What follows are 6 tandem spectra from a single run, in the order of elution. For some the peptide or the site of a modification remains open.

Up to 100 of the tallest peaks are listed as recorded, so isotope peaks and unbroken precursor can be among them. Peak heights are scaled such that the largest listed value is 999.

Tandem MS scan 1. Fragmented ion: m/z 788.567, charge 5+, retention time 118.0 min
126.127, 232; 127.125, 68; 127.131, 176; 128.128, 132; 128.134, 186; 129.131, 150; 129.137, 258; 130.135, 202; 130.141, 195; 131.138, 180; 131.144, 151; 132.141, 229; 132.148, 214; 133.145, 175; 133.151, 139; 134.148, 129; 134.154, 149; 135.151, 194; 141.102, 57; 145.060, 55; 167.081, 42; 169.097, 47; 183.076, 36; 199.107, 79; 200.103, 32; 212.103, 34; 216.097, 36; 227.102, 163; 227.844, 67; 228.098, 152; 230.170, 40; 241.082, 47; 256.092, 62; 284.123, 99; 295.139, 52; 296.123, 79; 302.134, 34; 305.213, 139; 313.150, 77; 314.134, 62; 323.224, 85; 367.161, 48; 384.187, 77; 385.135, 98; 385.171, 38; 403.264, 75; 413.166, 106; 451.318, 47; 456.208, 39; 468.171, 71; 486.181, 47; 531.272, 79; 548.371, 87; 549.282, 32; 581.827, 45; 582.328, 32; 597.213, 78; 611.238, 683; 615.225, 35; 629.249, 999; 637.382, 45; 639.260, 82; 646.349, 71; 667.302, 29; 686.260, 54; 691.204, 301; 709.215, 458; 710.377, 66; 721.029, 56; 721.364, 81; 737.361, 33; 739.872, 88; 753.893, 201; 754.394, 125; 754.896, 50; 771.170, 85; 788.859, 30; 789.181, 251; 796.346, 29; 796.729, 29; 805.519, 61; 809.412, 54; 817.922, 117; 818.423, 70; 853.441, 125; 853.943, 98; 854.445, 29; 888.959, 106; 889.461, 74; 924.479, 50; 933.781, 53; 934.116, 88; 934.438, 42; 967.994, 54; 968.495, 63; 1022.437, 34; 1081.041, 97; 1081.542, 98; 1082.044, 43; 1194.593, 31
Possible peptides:
* [+304.2071]-TEAAPS[+79.9663]QAPADEPEPESAAAQSQENQDTRPK[+304.2071] (confidence 0.85)
Modifications: a TMTpro tag on the N-terminus, phosphorylation on S6 and a TMTpro tag on K31
Intensity explained: 50%
Cleavages seen: 14 of 30
Precursor neutral mass: 3937.799 Da
What each peak is: 451.32 y1 +K[+304.2071]; 548.37 y2 +P; 805.52 y4 +TR; 403.26 y4++; 581.83 y7++ +NQD; 646.35 y8++ +E; 710.38 y9++ +Q; 753.89 y10++ +S; 817.92 y11++ +Q; 853.44 y12++ +A; 888.96 y13++ +A; 924.48 y14++ +A; 967.99 y15++ +S; 1081.04 y17++ +PE; 721.03 y17+++; 933.78 y23+++; 809.41 y11-NH3++; 305.21 intact tag; 126.13 reporter; 127.13 reporter; 127.13 reporter; 128.13 reporter; 128.13 reporter; 129.13 reporter; 129.14 reporter; 130.14 reporter; 130.14 reporter; 131.14 reporter; 131.14 reporter; 132.14 reporter; 132.15 reporter; 133.15 reporter; 133.15 reporter; 134.15 reporter; 134.15 reporter; 135.15 reporter; 582.33 y7++ isotope; 721.36 y17+++ isotope; 754.39 y10++ isotope; 754.90 y10++ 2nd isotope; 818.42 y11++ isotope; 853.94 y12++ isotope; 854.45 y12++ 2nd isotope; 889.46 y13++ isotope; 934.12 y23+++ isotope; 968.50 y15++ isotope; 1081.54 y17++ isotope; 1082.04 y17++ 2nd isotope

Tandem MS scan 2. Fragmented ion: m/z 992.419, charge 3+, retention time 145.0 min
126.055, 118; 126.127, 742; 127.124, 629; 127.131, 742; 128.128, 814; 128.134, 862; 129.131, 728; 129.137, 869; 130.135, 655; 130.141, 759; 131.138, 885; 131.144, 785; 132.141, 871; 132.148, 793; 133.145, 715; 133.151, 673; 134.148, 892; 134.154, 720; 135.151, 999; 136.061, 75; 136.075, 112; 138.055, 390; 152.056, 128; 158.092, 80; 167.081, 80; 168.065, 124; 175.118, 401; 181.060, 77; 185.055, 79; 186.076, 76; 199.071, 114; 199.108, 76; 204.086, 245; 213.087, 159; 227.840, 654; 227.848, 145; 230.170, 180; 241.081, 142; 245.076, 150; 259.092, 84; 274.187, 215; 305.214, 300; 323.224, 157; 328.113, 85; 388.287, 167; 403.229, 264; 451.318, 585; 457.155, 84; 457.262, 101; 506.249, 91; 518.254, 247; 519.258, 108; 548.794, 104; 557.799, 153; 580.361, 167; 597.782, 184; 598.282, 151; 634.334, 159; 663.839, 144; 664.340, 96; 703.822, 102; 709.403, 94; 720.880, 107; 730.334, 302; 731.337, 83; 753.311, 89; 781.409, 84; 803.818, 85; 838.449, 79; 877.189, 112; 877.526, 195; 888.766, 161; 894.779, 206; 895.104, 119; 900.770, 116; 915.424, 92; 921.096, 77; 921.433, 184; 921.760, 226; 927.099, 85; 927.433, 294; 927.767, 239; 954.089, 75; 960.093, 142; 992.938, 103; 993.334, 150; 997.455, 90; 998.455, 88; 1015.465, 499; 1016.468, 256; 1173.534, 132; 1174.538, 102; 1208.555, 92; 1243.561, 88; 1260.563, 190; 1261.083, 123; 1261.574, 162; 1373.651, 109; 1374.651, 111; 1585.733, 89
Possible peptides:
* [+304.2071]-S[+79.9663]RSLS[+79.9663]NS[+79.9663]NPDISGTPTSPDDEVR (confidence 0.60)
* [+304.2071]-SRS[+79.9663]LS[+79.9663]NS[+79.9663]NPDISGTPTSPDDEVR (confidence 0.35)
These differ only in where the modification sits.
Precursor neutral mass: 2974.235 Da
What each peak is for the leading candidate: 175.12 y1 +R; 274.19 y2 +V; 403.23 y3 +E; 518.25 y4 +D; 730.33 y6 +PD; 1015.47 y9 +PTS; 1173.53 y11 +GT; 1260.56 y12 +S; 1373.65 y13 +I; 1585.73 y15 +PD; 158.09 y1-NH3; 997.46 y9-H2O; 506.25 b6-H3PO4++; 328.11 internal-PDD; 457.16 internal-PDDE; 305.21 intact tag; 126.13 reporter; 127.12 reporter; 127.13 reporter; 128.13 reporter; 128.13 reporter; 129.13 reporter; 129.14 reporter; 130.14 reporter; 130.14 reporter; 131.14 reporter; 131.14 reporter; 132.14 reporter; 132.15 reporter; 133.15 reporter; 133.15 reporter; 134.15 reporter; 134.15 reporter; 135.15 reporter; 519.26 y4 isotope; 731.34 y6 isotope; 998.46 y9-H2O isotope; 1016.47 y9 isotope; 1174.54 y11 isotope; 1261.57 y12 isotope; 1374.65 y13 isotope

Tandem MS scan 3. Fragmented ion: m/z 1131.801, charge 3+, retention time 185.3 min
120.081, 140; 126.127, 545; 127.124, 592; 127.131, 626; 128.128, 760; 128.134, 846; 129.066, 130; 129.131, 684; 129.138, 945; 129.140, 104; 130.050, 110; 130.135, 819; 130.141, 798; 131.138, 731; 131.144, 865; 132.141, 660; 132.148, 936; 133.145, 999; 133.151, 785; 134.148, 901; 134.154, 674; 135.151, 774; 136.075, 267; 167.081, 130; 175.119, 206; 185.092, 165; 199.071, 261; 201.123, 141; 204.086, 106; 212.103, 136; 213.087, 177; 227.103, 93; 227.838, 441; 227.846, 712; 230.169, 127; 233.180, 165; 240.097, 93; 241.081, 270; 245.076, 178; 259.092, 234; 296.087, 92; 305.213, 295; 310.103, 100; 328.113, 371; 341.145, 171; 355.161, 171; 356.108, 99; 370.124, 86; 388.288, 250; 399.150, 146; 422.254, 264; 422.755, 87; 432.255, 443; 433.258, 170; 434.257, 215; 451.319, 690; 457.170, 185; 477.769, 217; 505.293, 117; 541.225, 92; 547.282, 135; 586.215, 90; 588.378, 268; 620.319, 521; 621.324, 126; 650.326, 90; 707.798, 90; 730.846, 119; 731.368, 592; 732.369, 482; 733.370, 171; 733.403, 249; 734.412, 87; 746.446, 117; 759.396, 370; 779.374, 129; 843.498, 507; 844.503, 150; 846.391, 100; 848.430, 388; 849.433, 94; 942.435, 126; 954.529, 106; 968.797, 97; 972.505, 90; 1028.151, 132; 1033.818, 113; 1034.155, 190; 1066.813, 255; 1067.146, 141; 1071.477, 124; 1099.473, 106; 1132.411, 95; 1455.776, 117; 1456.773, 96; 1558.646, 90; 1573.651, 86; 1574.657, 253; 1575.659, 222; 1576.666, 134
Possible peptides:
* [+304.2071]-EADIDS[+79.9663]S[+79.9663]DES[+79.9663]DIEEDIDQPSAHK[+304.2071] (confidence 0.75)
Precursor neutral mass: 3392.381 Da
What each peak is: 451.32 y1 +K[+304.2071]; 588.38 y2 +H; 746.45 y4 +SA; 843.50 y5 +P; 422.25 y5++; 434.26 b1 +[+304.2071]-E; 505.29 b2 +A; 620.32 b3 +D; 733.40 b4 +I; 848.43 b5 +D; 954.53 y6-NH3; 477.77 y6-NH3++; 341.15 internal-DQP; 305.21 intact tag; 126.13 reporter; 127.12 reporter; 127.13 reporter; 128.13 reporter; 128.13 reporter; 129.13 reporter; 129.14 reporter; 129.14 reporter; 130.14 reporter; 130.14 reporter; 131.14 reporter; 131.14 reporter; 132.14 reporter; 132.15 reporter; 133.15 reporter; 133.15 reporter; 134.15 reporter; 134.15 reporter; 135.15 reporter; 422.76 y5++ isotope; 621.32 b3 isotope; 734.41 b4 isotope; 844.50 y5 isotope; 849.43 b5 isotope

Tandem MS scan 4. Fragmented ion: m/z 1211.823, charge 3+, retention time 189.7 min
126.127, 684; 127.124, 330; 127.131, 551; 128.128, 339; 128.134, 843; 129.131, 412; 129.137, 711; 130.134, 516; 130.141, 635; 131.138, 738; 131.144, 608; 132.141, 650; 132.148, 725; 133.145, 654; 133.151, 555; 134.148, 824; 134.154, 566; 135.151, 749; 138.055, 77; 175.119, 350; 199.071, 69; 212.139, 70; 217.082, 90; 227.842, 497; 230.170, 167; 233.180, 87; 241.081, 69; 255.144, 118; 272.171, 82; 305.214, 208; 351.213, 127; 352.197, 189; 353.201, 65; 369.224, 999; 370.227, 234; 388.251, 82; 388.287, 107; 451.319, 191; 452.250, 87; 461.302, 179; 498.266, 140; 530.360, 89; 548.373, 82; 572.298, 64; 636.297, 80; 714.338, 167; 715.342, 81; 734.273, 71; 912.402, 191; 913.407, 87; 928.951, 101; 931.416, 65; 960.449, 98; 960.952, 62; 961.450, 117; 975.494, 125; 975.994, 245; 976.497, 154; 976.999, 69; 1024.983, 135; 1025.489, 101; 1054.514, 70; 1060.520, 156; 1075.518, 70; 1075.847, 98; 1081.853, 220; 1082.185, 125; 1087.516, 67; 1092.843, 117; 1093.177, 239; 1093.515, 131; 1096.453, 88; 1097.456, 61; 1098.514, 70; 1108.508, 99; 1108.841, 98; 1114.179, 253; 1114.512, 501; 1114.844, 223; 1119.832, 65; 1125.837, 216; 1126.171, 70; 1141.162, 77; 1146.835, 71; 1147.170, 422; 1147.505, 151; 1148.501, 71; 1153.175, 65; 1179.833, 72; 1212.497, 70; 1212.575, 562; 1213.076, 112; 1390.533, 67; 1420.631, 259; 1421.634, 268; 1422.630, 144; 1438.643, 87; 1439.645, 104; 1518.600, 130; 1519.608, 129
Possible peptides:
* [+304.2071]-M[+15.9949]S[+79.9663]DS[+79.9663]ESEELPK[+304.2071]PQVS[+79.9663]DS[+79.9663]ESEEPPR (confidence 0.50)
* [+304.2071]-M[+15.9949]S[+79.9663]DSES[+79.9663]EELPK[+304.2071]PQVS[+79.9663]DS[+79.9663]ESEEPPR (confidence 0.45)
These differ only in where the modification sits.
Precursor neutral mass: 3632.447 Da
What each peak is for the leading candidate: 175.12 y1 +R; 272.17 y2 +P; 369.22 y3 +P; 498.27 y4 +E; 714.34 y6 +SE; 452.25 b1 +[+304.2071]-M[+15.9949]; 734.27 b3 +S[+79.9663]D; 255.14 y2-NH3; 351.21 y3-H2O; 352.20 y3-NH3; 912.40 y8-H3PO4; 1518.60 y13-H3PO4; 636.30 b3-H3PO4; 1390.53 b9-H3PO4; 960.45 b11-H3PO4++; 305.21 intact tag; 126.13 reporter; 127.12 reporter; 127.13 reporter; 128.13 reporter; 128.13 reporter; 129.13 reporter; 129.14 reporter; 130.13 reporter; 130.14 reporter; 131.14 reporter; 131.14 reporter; 132.14 reporter; 132.15 reporter; 133.15 reporter; 133.15 reporter; 134.15 reporter; 134.15 reporter; 135.15 reporter; 353.20 y3-NH3 isotope; 370.23 y3 isotope; 715.34 y6 isotope; 913.41 y8-H3PO4 isotope; 960.95 b11-H3PO4++ isotope; 961.45 b11-H3PO4++ 2nd isotope; 1519.61 y13-H3PO4 isotope

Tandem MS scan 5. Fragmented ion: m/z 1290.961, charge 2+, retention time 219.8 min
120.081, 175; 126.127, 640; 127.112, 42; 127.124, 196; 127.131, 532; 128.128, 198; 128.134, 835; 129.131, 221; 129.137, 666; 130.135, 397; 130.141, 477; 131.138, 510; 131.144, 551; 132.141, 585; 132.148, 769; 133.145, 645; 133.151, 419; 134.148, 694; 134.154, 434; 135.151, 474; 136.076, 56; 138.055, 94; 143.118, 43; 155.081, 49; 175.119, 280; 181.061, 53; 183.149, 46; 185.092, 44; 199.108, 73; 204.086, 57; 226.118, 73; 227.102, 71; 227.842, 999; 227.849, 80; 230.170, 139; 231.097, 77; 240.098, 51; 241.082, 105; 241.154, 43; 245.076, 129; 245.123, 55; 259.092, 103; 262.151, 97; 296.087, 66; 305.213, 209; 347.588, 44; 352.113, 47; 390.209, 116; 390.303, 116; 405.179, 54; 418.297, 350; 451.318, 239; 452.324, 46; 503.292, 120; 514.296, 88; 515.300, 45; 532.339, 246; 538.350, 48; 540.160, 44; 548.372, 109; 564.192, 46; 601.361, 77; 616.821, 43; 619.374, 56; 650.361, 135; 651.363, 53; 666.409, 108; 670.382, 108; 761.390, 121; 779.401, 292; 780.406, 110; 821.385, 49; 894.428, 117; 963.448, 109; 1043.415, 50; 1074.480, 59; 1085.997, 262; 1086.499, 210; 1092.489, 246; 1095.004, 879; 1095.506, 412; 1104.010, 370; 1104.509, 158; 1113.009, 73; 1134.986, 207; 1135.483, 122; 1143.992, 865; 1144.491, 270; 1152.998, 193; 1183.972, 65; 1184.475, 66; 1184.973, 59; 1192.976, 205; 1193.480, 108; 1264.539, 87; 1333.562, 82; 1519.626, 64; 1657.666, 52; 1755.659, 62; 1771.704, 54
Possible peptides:
* [+304.2071]-INS[+79.9663]S[+79.9663]GES[+79.9663]GDES[+79.9663]DEFLQSR (confidence 0.80)
Precursor neutral mass: 2579.907 Da
What each peak is: 175.12 y1 +R; 262.15 y2 +S; 390.21 y3 +Q; 503.29 y4 +L; 650.36 y5 +F; 779.40 y6 +E; 894.43 y7 +D; 418.30 b1 +[+304.2071]-I; 532.34 b2 +N; 245.12 y2-NH3; 761.39 y6-H2O; 963.45 y8-H3PO4; 1043.42 y8-H2O; 1092.49 y9-H3PO4; 1264.54 y11-H3PO4; 601.36 b3-H3PO4; 390.30 a1; 120.08 immonium F; 305.21 intact tag; 126.13 reporter; 127.12 reporter; 127.13 reporter; 128.13 reporter; 128.13 reporter; 129.13 reporter; 129.14 reporter; 130.14 reporter; 130.14 reporter; 131.14 reporter; 131.14 reporter; 132.14 reporter; 132.15 reporter; 133.15 reporter; 133.15 reporter; 134.15 reporter; 134.15 reporter; 135.15 reporter; 651.36 y5 isotope; 780.41 y6 isotope

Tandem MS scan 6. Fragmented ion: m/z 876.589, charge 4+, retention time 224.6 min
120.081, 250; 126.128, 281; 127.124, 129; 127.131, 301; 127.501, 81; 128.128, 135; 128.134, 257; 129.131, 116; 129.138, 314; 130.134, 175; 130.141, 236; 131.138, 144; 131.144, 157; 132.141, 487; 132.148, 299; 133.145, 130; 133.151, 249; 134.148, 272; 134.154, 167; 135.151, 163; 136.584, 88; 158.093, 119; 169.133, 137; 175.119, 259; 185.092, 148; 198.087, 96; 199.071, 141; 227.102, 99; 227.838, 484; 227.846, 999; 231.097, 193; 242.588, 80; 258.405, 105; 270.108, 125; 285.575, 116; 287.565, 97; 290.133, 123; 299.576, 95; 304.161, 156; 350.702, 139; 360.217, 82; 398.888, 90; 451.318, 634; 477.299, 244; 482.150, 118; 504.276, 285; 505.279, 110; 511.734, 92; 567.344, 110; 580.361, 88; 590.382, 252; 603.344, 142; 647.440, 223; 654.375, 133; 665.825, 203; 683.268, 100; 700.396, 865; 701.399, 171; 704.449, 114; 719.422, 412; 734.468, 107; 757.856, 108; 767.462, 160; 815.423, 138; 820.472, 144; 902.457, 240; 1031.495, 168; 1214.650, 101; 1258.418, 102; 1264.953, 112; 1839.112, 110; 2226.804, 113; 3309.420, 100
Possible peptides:
* [+304.2071]-TALETES[+79.9663]QDS[+79.9663]AEPS[+79.9663]GS[+79.9663]EEESDPVSLER (confidence 0.75)
Precursor neutral mass: 3502.327 Da
What each peak is: 175.12 y1 +R; 304.16 y2 +E; 504.28 y4 +SL; 603.34 y5 +V; 700.40 y6 +P; 350.70 y6++; 815.42 y7 +D; 902.46 y8 +S; 1031.50 y9 +E; 477.30 b2 +[+304.2071]-TA; 590.38 b3 +L; 719.42 b4 +E; 820.47 b5 +T; 158.09 y1-NH3; 126.13 reporter; 127.12 reporter; 127.13 reporter; 128.13 reporter; 128.13 reporter; 129.13 reporter; 129.14 reporter; 130.13 reporter; 130.14 reporter; 131.14 reporter; 131.14 reporter; 132.14 reporter; 132.15 reporter; 133.15 reporter; 133.15 reporter; 134.15 reporter; 134.15 reporter; 135.15 reporter; 505.28 y4 isotope; 701.40 y6 isotope

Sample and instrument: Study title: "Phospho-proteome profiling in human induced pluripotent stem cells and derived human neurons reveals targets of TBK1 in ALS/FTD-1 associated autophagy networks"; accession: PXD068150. The sample analysed here came from Homo sapiens. Cell pellets lysed in guanidine HCl, reduced, alkylated, LysC/trypsin digested, TMTpro 18-plex labelled and pooled; TiO2 phosphopeptide enrichment with flow-through kept; high-pH reversed-phase fractionation; Orbitrap LC-MS/MS with HCD MS2. Experimental condition: method: TMTpro 18-plex, Orbitrap HCD MS2. Proteolytic enzyme: trypsin. Fragmentation technique: HCD.